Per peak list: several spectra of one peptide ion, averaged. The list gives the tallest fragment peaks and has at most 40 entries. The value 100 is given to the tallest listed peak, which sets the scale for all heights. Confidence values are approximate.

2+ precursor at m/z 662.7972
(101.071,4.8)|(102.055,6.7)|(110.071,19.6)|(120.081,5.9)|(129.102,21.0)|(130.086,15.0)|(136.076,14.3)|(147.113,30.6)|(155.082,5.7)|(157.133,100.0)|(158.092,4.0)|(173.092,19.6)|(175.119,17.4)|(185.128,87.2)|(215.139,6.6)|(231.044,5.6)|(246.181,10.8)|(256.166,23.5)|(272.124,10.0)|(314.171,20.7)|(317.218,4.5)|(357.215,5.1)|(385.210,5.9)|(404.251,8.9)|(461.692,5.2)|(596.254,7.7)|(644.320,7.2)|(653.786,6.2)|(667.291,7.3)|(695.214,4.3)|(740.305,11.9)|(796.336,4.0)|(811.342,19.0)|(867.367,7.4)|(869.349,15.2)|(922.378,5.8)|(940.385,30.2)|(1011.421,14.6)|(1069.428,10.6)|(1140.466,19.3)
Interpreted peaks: y1 at 147.113; y2 at 246.181; y3 at 317.218; y4 at 404.251; y6 at 869.349; y7 at 940.385; y8 at 1069.428; y9 at 1140.466; b2 at 185.128; b3 at 256.166; b4 at 385.210; y1-18 at 129.102; y1-17 at 130.086; y7-18 at 922.378; y7-18^2 at 461.692; a2 at 157.133; a4 at 357.215; prec-18^2 at 653.786; internal AEA at 272.124; internal LAE at 314.171; immonium E at 102.055
Ranking:
#1 ALAEAGC(+305.07)SAVK (firm, 99%)
Mods: glutathionylation on C7
Elemental formula: C52H89N15O21S2
Intensity explained: 70%
Taxon: Escherichia coli
Stretches of unproven order: A1-L2, G6-C7

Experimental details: Sample organism: Escherichia coli. The spectra were recorded with HCD fragmentation.